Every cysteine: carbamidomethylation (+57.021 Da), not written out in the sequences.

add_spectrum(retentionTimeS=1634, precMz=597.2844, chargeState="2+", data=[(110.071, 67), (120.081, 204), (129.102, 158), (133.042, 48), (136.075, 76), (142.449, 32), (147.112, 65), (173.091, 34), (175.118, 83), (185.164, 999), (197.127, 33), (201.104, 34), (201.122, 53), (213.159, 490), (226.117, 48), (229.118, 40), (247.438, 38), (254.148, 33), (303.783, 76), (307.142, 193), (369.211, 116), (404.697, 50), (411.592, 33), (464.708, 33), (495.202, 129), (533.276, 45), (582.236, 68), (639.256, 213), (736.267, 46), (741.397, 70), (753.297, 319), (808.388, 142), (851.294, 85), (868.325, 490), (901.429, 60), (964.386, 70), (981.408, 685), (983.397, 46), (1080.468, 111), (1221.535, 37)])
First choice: LVIDNGSGMCK
Est. probability: 99%
PTMs: only the fixed ones; Chemical formula: C48H84N14O17S2; Precursor error: -3.2 ppm; Bonds covered: 9 of 10; Observed mass: 1192.554 Da; Cleavage: one end was not made by the enzyme
Assignments:
129.102	y1-H2O+
133.042	imm. C(cam)
147.112	y1+
185.164	a2+
201.122	int. ID-CO
213.159	b2+
229.118	int. ID
307.142	y2+
495.202	y4+
582.236	y5+
639.256	y6+
736.267	y7-NH3+
753.297	y7+
851.294	y8-NH3+
868.325	y8+
964.386	y9-NH3+
981.408	y9+
1080.468	y10+

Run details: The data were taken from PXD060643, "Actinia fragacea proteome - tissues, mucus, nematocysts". Sample origin: Actinia fragacea. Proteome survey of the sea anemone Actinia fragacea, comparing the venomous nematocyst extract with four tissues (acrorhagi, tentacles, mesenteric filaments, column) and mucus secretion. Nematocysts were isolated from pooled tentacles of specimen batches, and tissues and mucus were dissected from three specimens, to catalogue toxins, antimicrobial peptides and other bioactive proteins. Digestion protease: trypsin. MS2 spectra: HCD, acquired on Q Exactive HF.